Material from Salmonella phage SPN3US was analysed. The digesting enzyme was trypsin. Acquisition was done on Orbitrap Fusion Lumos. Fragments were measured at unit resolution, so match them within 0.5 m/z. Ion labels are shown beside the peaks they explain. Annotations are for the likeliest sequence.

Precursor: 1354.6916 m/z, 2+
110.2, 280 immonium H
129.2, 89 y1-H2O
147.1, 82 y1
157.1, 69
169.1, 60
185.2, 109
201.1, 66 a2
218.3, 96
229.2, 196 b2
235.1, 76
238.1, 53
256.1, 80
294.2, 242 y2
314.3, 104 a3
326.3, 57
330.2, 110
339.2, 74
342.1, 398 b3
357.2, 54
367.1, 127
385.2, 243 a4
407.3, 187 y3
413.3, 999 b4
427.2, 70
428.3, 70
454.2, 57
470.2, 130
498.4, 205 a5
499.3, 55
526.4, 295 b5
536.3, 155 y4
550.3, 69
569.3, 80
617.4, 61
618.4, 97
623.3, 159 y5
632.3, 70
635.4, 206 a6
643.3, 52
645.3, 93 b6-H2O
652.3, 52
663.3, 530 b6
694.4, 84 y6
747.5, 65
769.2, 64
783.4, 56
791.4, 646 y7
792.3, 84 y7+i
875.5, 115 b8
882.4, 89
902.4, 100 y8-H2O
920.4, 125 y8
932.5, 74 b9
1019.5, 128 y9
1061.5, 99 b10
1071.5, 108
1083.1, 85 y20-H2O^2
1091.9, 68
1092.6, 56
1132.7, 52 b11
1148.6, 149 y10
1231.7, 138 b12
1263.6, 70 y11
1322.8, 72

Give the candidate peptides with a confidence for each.
DLLAIHPDGEAVTIDEVEPASELFK (very strong)

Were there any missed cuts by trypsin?
Missed cleavages: none.